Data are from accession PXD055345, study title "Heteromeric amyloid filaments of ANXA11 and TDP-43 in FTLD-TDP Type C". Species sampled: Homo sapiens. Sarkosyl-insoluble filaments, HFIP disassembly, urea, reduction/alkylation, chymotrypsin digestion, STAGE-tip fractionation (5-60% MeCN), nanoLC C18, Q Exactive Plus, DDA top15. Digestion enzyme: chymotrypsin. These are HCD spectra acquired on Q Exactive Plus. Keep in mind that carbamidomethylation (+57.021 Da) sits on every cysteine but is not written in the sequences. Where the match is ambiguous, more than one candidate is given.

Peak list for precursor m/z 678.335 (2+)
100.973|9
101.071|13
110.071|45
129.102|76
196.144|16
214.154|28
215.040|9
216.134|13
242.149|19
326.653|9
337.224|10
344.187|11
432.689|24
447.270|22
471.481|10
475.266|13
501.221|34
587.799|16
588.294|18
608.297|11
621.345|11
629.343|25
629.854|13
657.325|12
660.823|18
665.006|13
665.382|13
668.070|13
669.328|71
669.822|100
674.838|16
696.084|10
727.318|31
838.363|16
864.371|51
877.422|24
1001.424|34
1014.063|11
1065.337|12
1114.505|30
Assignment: QILHHTCQRY (0.99)
Elemental formula: C58H90N20O16S
Theoretical neutral mass: 1354.6564 Da
Matched intensity: 59%
Bonds covered: 5 of 9
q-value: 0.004
Precursor neutral mass: 1354.655 Da
Order taken from the database: Q1-I2, T6-R9
Annotated peaks:
mz,ion
669.82,p-NH3^2
669.33,p-H2O^2
864.37,y6
110.07,H immonium
501.22,y7^2
1001.42,y7
727.32,y5
1114.51,y8
214.15,a2
629.34,b5
432.69,y6^2
242.15,b2
587.80,b9^2
101.07,a1
475.27,b4-NH3
337.22,b3-H2O